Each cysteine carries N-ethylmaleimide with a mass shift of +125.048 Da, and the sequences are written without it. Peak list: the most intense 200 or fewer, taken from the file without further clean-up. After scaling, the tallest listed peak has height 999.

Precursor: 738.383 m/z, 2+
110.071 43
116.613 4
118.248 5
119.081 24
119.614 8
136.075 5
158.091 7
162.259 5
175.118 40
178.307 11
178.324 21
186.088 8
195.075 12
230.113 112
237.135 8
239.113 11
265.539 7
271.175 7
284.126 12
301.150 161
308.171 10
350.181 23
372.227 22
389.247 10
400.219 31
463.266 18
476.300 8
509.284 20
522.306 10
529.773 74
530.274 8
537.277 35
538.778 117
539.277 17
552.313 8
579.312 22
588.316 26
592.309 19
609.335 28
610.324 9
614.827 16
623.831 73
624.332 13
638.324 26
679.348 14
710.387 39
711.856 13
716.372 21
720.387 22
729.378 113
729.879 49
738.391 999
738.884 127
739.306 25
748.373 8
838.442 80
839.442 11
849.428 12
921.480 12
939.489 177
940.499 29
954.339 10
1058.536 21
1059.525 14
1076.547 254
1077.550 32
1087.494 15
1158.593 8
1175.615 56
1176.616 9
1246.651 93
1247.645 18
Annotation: 175.118 y1 +R, 389.247 y3 +TL, 552.313 y4 +Y, 609.335 y5 +G, 710.387 y6 +T, 838.442 y7 +Q, 939.489 y8 +T, 1076.547 y9 +H, 538.778 y9++, 1175.615 y10 +V, 588.316 y10++, 1246.651 y11 +A, 623.831 y11++, 230.113 b2 +TQ, 301.150 b3 +A, 400.219 b4 +V, 537.277 b5 +H, 638.324 b6 +T, 158.091 y1-NH3, 271.175 y2-NH3, 372.227 y3-NH3, 592.309 y5-NH3, 921.480 y8-H2O, 1058.536 y9-H2O, 1059.525 y9-NH3, 529.773 y9-H2O++, 1158.593 y10-NH3, 579.312 y10-H2O++, 614.827 y11-H2O++, 679.348 y12-NH3++, 284.126 b3-NH3, 748.373 b7-H2O, 849.428 b8-H2O, 509.284 a5, 729.378 prec-H2O++, 237.135 internal-VH, 239.113 internal-HT, 308.171 internal-AVH, 110.071 immonium H, 136.075 immonium Y, 530.274 y9-H2O++ M+1, 539.277 y9++ M+1, 624.332 y11++ M+1, 729.879 prec-H2O++ M+1, 839.442 y7 M+1, 940.499 y8 M+1, 1077.550 y9 M+1, 1176.616 y10 M+1, 1247.645 y11 M+1
Proposed sequence: TQAVHTQTGYTLR (confidence 99%)
PTMs: none
Formula: C63H102N20O21
Intensity explained: 59%
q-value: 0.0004
Observed mass: 1474.751 Da
Stretches of unproven order: T1-Q2, T11-L12

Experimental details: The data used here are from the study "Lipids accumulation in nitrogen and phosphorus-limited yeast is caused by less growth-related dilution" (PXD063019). Organisms in this study: Yarrowia lipolytica and Rhodotorula toruloides. The sample: strain: IFO0880; material: cells; method: label-free data-dependent acquisition, Orbitrap Fusion Lumos. Digestion: trypsin. Which fragmentation method? HCD.